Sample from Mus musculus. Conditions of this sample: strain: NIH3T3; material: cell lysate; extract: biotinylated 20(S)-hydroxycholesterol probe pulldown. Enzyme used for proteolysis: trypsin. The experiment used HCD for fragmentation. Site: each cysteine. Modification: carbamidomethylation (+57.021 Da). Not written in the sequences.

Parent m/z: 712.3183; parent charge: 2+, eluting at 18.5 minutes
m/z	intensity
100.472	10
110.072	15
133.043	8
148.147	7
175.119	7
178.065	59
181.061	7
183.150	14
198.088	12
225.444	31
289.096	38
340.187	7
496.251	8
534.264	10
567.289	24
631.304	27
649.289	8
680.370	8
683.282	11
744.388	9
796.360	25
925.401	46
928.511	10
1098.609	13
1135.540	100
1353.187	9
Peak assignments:
175.119: y1+
534.264: y5+
649.289: y6+
796.360: y7+
925.401: y8+
1135.540: y10+
289.096: b2+
133.043: a1+
340.187: int. PIE
Best hit: CQPIEFDSTGNR (confident, 99%)
Modified residues: only the fixed ones
Molecular formula: C58H90N18O22S
Theoretical neutral mass: 1422.6198 Da
Mass error: +1.6 ppm
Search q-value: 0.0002
Observed mass: 1422.622 Da